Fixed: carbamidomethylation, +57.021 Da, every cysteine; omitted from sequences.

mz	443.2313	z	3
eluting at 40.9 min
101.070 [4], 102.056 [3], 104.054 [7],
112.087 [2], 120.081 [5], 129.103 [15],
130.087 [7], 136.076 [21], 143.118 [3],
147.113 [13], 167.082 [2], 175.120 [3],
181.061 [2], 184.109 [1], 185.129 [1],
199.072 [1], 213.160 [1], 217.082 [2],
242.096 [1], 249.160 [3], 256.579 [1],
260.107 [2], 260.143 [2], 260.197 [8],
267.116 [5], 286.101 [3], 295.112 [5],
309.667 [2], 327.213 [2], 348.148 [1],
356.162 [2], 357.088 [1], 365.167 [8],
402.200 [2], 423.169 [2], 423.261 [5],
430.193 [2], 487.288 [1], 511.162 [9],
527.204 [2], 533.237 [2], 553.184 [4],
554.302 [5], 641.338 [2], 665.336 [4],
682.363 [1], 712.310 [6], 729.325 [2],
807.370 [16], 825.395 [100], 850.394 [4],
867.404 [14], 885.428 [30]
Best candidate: MKESGLQMYLK (secure)
Elemental formula: C58H98N14O17S2
Error: +3.4 ppm
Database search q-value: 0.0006
Labelled peaks:
101.070 [4] imm Q, 102.056 [3] imm E, 104.054 [7] imm M,
112.087 [2] ?, 120.081 [5] ?, 129.103 [15] y1-H2O,
130.087 [7] y1-NH3, 136.076 [21] imm Y, 143.118 [3] ?,
147.113 [13] y1, 167.082 [2] ?, 175.120 [3] ?,
181.061 [2] ?, 184.109 [1] ?, 185.129 [1] ?,
199.072 [1] ?, 213.160 [1] ?, 217.082 [2] ?,
242.096 [1] ?, 249.160 [3] ?, 256.579 [1] ?,
260.107 [2] ?, 260.143 [2] b2, 260.197 [8] y2,
267.116 [5] ?, 286.101 [3] ?, 295.112 [5] ?,
309.667 [2] ?, 327.213 [2] ?, 348.148 [1] ?,
356.162 [2] ?, 357.088 [1] ?, 365.167 [8] ?,
402.200 [2] int(KESG), 423.169 [2] int(QMY), 423.261 [5] y3,
430.193 [2] ?, 487.288 [1] ?, 511.162 [9] ?,
527.204 [2] ?, 533.237 [2] b5, 553.184 [4] ?,
554.302 [5] y4, 641.338 [2] ?, 665.336 [4] y5-NH3,
682.363 [1] y5, 712.310 [6] ?, 729.325 [2] ?,
807.370 [16] ?, 825.395 [100] ?, 850.394 [4] ?,
867.404 [14] ?, 885.428 [30] ?

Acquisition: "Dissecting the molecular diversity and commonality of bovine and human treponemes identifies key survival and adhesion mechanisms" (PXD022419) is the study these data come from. Experimental condition: material: cell pellet. Protein digestion was performed with trypsin. What were the spectra measured on? Q Exactive.